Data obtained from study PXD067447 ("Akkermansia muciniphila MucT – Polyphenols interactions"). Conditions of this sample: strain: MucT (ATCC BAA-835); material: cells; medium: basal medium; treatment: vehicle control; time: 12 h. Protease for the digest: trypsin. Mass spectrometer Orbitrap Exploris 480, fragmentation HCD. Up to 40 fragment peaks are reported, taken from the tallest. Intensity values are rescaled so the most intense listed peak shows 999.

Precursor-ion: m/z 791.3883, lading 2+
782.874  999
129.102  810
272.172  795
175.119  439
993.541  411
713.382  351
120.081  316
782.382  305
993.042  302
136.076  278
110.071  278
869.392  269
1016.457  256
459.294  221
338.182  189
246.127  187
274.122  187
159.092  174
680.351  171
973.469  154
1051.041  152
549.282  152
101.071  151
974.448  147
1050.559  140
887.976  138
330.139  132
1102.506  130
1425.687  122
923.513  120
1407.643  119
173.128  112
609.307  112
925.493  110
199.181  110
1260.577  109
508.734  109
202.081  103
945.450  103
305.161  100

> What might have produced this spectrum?
RSHVEMEFPFFR
P(correct): 99%
Competing matches: none in contention

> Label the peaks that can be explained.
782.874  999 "p-NH3++"
129.102  810 "unknown"
272.172  795 "unknown"
175.119  439 "y1+"
993.541  411 "unknown"
713.382  351 "y5+"
120.081  316 "F immonium"
782.382  305 "p-H2O++"
993.042  302 "unknown"
136.076  278 "unknown"
110.071  278 "H immonium"
869.392  269 "b7+"
1016.457  256 "b8+"
459.294  221 "unknown"
338.182  189 "unknown"
246.127  187 "unknown"
274.122  187 "unknown"
159.092  174 "unknown"
680.351  171 "unknown"
973.469  154 "y7+"
1051.041  152 "unknown"
549.282  152 "y4-NH3+"
101.071  151 "unknown"
974.448  147 "unknown"
1050.559  140 "unknown"
887.976  138 "unknown"
330.139  132 "unknown"
1102.506  130 "y8+"
1425.687  122 "y11+"
923.513  120 "unknown"
1407.643  119 "b11+"
173.128  112 "unknown"
609.307  112 "b5+"
925.493  110 "unknown"
199.181  110 "unknown"
1260.577  109 "b10+"
508.734  109 "b8++"
202.081  103 "unknown"
945.450  103 "unknown"
305.161  100 "y2-NH3+"

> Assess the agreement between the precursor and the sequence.
Calculated m/z 791.3852 implies an error of +3.9 ppm.

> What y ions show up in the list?
y1, y5, y7, y8 and y11.

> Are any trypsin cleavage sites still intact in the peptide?
Cleavage did not occur after R1; the total is 1.